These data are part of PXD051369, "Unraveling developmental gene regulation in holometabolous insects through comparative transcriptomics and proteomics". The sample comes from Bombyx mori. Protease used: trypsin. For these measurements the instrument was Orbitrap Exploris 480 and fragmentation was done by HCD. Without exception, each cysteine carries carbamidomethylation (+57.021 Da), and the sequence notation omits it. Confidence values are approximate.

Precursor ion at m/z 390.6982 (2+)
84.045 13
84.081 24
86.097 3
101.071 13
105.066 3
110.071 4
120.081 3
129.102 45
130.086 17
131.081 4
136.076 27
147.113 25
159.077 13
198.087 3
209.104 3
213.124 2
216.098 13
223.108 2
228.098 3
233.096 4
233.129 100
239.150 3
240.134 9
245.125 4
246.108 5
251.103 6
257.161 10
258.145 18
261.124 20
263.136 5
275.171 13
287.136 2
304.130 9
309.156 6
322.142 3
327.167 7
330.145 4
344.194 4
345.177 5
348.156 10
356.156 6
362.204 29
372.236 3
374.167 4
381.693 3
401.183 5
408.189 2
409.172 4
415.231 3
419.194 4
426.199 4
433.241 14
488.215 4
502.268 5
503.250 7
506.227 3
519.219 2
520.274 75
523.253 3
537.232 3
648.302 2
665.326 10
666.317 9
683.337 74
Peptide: PYSASQK (99%)
Chemical formula: C34H53N9O12; Intensity explained: 89%; Bond coverage: 6 of 6; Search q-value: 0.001; Specificity: one end was not made by the enzyme; Residues whose order the peaks leave open: none
Matched peaks:
mz,ion
84.045,Q-NH3 immonium
84.081,K-NH3 immonium
101.071,Q immonium
129.102,y1-H2O
130.086,y1-NH3
131.081,internal SA-CO
136.076,Y immonium
147.113,y1
159.077,internal SA
198.087,internal SQ-H2O
216.098,internal SQ
223.108,internal YS-CO
228.098,internal SAS-H2O
233.129,a2
246.108,internal SAS
251.103,internal YS
257.161,y2-H2O
258.145,y2-NH3
261.124,b2
275.171,y2
287.136,internal ASQ
304.130,internal YSA-H2O
322.142,internal YSA
330.145,b3-H2O
344.194,y3-H2O
345.177,y3-NH3
348.156,b3
362.204,y3
374.167,internal SASQ
381.693,parent-H2O²⁺
401.183,b4-H2O
409.172,internal YSAS
415.231,y4-H2O
419.194,b4
433.241,y4
488.215,b5-H2O
502.268,y5-H2O
503.250,y5-NH3
506.227,b5
520.274,y5
665.326,y6-H2O
666.317,y6-NH3
683.337,y6